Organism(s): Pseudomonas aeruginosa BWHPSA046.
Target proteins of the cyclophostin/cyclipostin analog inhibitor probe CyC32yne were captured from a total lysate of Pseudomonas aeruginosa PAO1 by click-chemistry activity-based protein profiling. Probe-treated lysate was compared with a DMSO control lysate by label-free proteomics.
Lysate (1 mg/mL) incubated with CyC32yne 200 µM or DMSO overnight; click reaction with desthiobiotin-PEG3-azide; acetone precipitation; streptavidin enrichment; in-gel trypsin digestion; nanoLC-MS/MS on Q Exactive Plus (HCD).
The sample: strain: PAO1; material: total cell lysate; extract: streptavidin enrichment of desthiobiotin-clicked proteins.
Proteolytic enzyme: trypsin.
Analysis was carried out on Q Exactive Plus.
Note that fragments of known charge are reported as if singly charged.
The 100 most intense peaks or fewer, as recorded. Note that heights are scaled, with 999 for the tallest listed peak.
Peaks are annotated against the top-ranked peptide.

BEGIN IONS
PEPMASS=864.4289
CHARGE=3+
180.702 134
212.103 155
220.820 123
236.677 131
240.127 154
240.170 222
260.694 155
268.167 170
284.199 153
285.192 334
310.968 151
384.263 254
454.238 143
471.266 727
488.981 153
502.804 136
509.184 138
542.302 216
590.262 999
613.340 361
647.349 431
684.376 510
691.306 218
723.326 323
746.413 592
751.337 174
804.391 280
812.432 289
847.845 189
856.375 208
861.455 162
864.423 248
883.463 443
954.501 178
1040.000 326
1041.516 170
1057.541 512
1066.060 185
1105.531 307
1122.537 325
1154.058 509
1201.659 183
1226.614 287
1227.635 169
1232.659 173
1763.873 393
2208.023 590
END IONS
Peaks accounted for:
  268.167 b2-NH3+
  285.192 b2+
  384.263 b3+
  471.266 y4-H2O+
  542.302 y5-H2O+
  647.349 y6+
  746.413 y7+
  1040.000 y20++
  1041.516 b9+
  1154.058 y22++
  1201.659 y12+
  1763.873 y17+
  2208.023 y21+
Possible sequences: {"K[+43.0058]LVEGEEGRM[+15.9949]DSPSATVVSAVQSR": "40%"}
Observed mass: 2590.265 Da